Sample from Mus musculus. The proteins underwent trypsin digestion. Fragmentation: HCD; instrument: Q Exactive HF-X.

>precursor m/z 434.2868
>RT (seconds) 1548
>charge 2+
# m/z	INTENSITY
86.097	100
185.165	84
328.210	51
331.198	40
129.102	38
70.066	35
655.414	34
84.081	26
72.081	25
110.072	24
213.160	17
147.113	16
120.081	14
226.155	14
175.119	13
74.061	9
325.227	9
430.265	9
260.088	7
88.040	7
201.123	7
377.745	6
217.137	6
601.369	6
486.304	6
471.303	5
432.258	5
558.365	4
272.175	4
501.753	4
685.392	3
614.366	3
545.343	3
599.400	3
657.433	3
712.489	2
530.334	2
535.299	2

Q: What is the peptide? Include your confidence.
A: VIPKVPSK, probability 0.99

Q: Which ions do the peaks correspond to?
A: 147.11 [y1], 331.20 [y3], 430.27 [y4], 558.37 [y5], 655.41 [y6], 328.21 [y6++], 213.16 [b2], 129.10 [y1-H2O], 185.17 [a2], 226.16 [PK internal], 70.07 [imm P], 72.08 [imm V], 84.08 [imm K-NH3], 86.10 [imm L/I]

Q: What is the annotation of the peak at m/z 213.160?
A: For m/z 213.160, the assignment is b2: the first 2 residues (VI), charge 1+.

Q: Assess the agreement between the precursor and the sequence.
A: The m/z calculates to 434.2867, so the error is +0.1 ppm.